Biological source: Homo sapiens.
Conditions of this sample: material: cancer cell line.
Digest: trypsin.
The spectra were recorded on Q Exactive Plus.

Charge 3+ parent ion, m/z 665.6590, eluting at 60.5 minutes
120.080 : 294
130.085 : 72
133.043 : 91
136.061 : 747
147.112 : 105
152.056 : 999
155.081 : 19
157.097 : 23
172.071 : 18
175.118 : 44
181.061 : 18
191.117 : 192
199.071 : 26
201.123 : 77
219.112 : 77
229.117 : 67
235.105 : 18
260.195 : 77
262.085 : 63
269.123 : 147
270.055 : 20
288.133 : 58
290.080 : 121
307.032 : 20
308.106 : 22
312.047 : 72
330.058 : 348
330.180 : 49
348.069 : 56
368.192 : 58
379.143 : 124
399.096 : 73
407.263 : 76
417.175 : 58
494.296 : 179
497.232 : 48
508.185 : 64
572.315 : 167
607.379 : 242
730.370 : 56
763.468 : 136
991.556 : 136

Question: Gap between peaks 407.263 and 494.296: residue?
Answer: Taking the difference yields 87.033, in agreement with serine (S), residue mass 87.032.

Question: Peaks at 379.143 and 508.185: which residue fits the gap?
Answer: The residue mass of glutamate (E) is 129.043, which matches the gap of 129.042.

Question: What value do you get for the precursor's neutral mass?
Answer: Computed: 1993.955 Da. Method: (m/z − 1.00728) × 3.

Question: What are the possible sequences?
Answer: AFC(+57.02)EPGNVENNGVLSFIK [99%]

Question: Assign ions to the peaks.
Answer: 147.112 is y1+ +K, 260.195 is y2+ +I, 407.263 is y3+ +F, 494.296 is y4+ +S, 607.379 is y5+ +L, 763.468 is y7+ +GV, 991.556 is y9+ +NN, 219.112 is b2+ +AF, 379.143 is b3+ +C(+57.02), 508.185 is b4+ +E, 130.085 is y1-NH3+, 191.117 is a2+, 269.123 is int. PGN, 368.192 is int. PGNV, 497.232 is int. PGNVE, 120.080 is imm(F), 133.043 is imm(C(cam))